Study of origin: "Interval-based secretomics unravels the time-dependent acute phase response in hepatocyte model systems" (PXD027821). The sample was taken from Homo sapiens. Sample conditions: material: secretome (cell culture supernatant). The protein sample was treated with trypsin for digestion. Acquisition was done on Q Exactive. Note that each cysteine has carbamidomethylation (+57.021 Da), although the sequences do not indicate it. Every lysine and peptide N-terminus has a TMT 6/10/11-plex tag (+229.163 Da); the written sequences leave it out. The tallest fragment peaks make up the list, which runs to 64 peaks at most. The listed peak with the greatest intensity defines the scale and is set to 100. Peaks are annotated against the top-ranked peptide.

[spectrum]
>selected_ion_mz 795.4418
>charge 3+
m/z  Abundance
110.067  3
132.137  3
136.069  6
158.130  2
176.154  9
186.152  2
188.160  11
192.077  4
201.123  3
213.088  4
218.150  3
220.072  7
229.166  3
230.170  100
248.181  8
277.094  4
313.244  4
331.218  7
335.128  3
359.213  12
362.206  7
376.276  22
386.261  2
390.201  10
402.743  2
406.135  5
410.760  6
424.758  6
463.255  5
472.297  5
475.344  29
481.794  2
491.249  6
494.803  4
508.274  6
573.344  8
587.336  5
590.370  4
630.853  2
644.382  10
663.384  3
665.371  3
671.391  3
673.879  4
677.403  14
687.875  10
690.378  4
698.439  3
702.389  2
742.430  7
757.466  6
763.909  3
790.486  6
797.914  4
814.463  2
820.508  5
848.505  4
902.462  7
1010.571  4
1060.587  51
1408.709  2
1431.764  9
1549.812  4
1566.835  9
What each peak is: {"230.17": "cleaved tag", "1060.59": "b5", "475.34": "y2", "376.28": "y1", "677.40": "y4", "390.20": "b1", "687.88": "b8(2+)", "1431.76": "b9", "573.34": "y3-NH3", "362.21": "a1", "424.76": "b3(2+)", "790.49": "y5", "491.25": "b2", "463.26": "a2", "587.34": "b6(2+)", "820.51": "a3", "590.37": "y3", "797.91": "b10(2+)", "213.09": "internal-PD", "848.51": "b3", "1010.57": "y7", "201.12": "internal-LS", "671.39": "internal-TKPD", "630.85": "b7(2+)"}
Potential peptides:
1. CTKPDLSNGYISDVK - 0.99
Modifications: only the fixed ones
Chemical formula: C96[13C]12H177N22[15N]3O32S
Monoisotopic mass: 2383.3026 Da
Mass error: +0.4 ppm
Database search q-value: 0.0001
Source protein: Coagulation factor XIII B chain (F13B, P05160)